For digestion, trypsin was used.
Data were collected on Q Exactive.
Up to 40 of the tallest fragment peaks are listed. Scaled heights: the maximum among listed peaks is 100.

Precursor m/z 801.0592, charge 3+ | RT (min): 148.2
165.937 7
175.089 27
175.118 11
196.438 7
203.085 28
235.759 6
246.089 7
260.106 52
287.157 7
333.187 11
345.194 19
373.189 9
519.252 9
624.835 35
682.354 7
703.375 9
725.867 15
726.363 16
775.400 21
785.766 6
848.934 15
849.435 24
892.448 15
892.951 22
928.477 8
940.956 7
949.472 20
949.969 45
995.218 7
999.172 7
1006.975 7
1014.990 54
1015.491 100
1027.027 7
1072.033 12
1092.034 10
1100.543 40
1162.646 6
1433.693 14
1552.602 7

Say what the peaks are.
175.118 = y_1, 333.187 = y_3, 519.252 = y_5, 703.375 = y_7, 624.835 = y_11^2, 682.354 = y_12^2, 725.867 = y_13^2, 775.400 = y_14^2, 848.934 = y_15^2, 892.448 = y_16^2, 949.472 = y_17^2, 1014.990 = y_18^2, 203.085 = b_2, 260.106 = b_3, 373.189 = b_4, 1433.693 = y_13-17, 940.956 = y_17-17^2, 175.089 = a_2, 345.194 = a_4, 246.089 = internal-MN, 726.363 = y_13^2 13C, 849.435 = y_15^2 13C, 892.951 = y_16^2 13C, 949.969 = y_17^2 13C, 1015.491 = y_18^2 13C

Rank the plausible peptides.
AMGIMNSFVSDIFERIAGEASR
Chance of being right: 99%